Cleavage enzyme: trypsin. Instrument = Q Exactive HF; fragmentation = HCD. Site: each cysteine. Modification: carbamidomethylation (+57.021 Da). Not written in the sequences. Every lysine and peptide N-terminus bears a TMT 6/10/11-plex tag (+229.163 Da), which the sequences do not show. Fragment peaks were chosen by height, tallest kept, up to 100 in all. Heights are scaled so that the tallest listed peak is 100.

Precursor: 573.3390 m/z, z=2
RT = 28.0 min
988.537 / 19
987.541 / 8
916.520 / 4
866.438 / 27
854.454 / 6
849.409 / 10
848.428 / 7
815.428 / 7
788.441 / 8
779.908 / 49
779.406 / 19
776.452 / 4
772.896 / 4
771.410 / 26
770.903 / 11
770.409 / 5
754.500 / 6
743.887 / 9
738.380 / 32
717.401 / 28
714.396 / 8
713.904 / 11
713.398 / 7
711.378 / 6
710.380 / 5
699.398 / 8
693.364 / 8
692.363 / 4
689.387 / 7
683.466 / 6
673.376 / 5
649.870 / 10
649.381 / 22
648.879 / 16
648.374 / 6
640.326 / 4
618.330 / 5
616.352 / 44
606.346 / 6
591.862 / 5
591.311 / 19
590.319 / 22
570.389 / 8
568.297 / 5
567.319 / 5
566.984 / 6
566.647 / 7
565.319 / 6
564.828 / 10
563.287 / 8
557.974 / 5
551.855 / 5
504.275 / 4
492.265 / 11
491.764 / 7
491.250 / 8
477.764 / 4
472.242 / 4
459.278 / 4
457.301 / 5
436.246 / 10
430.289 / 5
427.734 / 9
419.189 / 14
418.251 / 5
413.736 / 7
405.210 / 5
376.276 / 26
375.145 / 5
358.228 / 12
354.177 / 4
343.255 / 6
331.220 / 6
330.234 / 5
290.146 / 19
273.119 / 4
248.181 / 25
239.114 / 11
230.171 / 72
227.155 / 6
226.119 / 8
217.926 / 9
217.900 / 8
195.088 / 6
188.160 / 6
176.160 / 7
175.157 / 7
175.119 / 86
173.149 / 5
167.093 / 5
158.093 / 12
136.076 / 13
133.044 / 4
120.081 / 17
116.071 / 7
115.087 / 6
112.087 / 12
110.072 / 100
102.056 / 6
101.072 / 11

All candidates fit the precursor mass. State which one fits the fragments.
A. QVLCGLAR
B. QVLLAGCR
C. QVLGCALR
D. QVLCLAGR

B; QVLLAGCR.

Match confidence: confident, 99%
Identified fragments:
101.072 → imm Q
112.087 → imm R-NH3
133.044 → imm C(cam)
158.093 → y(1)-NH3
175.119 → y(1)
230.171 → whole tag
330.234 → a(1)
358.228 → b(1)
375.145 → y(3)-NH3
457.301 → b(2)
564.828 → prec-NH3²⁺
570.389 → b(3)
683.466 → b(4)
689.387 → y(6)
754.500 → b(5)
771.410 → y(7)-NH3
788.441 → y(7)
Likely also present: ISADTHQFSVTER [z=3] - y(3) 405.210, b(2) 430.289, y(4) 504.275, y(5) 591.311, b(4) 616.352, b(5) 717.401, y(6) 738.380, b(6) 854.454, y(7) 866.438